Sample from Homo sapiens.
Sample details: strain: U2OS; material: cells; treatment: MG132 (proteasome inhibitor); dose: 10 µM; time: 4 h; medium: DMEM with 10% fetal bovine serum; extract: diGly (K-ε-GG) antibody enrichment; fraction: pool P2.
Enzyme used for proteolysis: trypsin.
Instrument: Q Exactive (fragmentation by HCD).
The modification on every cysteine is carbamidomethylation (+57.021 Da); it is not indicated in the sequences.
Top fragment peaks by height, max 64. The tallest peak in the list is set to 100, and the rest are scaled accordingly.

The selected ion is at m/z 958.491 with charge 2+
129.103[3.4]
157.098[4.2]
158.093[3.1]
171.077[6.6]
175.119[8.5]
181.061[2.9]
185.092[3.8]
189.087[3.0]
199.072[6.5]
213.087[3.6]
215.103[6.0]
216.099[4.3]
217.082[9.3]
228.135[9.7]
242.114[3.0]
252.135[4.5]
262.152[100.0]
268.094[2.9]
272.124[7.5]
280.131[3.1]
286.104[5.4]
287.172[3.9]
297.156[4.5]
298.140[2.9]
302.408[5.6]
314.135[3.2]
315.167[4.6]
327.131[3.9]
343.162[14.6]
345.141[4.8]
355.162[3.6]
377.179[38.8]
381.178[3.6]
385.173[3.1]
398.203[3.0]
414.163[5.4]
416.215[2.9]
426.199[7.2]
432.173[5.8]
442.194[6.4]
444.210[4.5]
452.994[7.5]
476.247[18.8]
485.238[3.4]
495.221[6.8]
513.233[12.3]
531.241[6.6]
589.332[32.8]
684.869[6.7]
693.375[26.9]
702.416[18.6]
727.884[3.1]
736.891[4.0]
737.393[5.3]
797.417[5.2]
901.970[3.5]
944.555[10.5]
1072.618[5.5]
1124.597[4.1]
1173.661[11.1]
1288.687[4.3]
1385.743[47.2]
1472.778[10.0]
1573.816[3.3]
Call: AGVDTSPDTQK[GG]ILVDSR
Confidence: very high, 99%
Lower-ranked matches: none close
Molecular formula: C79H134N24O31
Matched intensity: 83%
Interpreted peaks: 129.10 -> int(GV-28) | 157.10 -> int(GV) | 158.09 -> y1-17 | 171.08 -> int(TS-18) | 175.12 -> y1 | 185.09 -> int(SP) | 189.09 -> int(TS) | 199.07 -> int(DT-18) | 213.09 -> int(PD) | 215.10 -> int(VD) | 217.08 -> int(DT) | 228.14 -> b3 | 262.15 -> y2 | 272.12 -> int(GVD) | 314.14 -> int(PDT) | 315.17 -> a4 | 327.13 -> int(DTQ-18) | 343.16 -> b4 | 345.14 -> int(DTQ) | 377.18 -> y3 | 416.22 -> a5 | 426.20 -> b5-18 | 442.19 -> int(PDTQ) | 444.21 -> b5 | 476.25 -> y4 | 513.23 -> b6-18 | 531.24 -> b6 | 589.33 -> y5 | 693.38 -> y11^2 | 702.42 -> y6 | 727.88 -> y12-18^2 | 736.89 -> y12^2 | 737.39 -> y12^2 isotope | 797.42 -> int(PDTQK[GG]I) | 944.56 -> y7 | 1072.62 -> y8 | 1173.66 -> y9 | 1288.69 -> y10 | 1385.74 -> y11 | 1472.78 -> y12 | 1573.82 -> y13